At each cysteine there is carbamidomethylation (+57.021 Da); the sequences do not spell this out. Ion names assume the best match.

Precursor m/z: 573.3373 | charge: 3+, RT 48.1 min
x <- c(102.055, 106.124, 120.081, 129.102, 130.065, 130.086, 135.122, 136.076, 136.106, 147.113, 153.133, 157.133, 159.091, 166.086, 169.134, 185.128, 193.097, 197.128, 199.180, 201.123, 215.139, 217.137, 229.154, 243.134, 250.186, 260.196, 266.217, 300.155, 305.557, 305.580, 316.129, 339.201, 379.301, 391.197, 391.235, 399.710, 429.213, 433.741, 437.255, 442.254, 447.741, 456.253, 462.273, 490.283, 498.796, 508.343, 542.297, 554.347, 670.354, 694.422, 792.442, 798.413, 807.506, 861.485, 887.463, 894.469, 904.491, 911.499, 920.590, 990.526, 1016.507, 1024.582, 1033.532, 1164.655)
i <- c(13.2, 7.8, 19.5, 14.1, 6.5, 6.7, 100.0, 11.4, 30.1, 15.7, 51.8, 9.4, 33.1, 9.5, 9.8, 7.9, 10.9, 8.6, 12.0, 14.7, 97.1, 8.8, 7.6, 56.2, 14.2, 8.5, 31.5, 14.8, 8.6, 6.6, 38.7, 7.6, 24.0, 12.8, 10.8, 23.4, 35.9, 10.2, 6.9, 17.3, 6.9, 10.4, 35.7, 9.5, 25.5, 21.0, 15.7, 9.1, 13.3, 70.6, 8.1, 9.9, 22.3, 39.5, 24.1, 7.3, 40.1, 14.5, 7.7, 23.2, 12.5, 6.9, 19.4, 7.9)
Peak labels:
ion	m/z
y1-H2O	135.122
y5	694.422
y1	153.133
IWE internal	429.213
imm. W	159.091
y2	266.217
y1-NH3	136.106
y3	379.301
b7²⁺	399.710
y6	807.506
y4	508.343
LIWE internal	542.297
b8	911.499
b11²⁺	670.354
imm. E	102.055
b7-NH3²⁺	391.197
b8²⁺	456.253
b7	798.413
b5	554.347
y13²⁺	792.442
y9	1164.655
y7	920.590
y5-NH3²⁺	339.201
b8-NH3	894.469
b9	1024.582
b8-NH3²⁺	447.741
Interpretation: K(+6.02)NNGK(+6.02)EDLIWEILK(+6.02)
Confidence: 0.99
PTMs: a heavy SILAC label on K1, a heavy SILAC label on K5 and a heavy SILAC label on K14 | Formula: C59[13C]18H126N20O23 | Error: -0.5 ppm | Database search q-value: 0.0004 | Organism: Mus musculus | Order not shown by the fragments: N2-K5, E6-D7

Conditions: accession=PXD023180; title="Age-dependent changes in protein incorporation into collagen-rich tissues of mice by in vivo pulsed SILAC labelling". Sample origin: Mus musculus. Sample details: treatment: pulsed SILAC heavy lysine diet. Digestion: trypsin. Fragmented by HCD.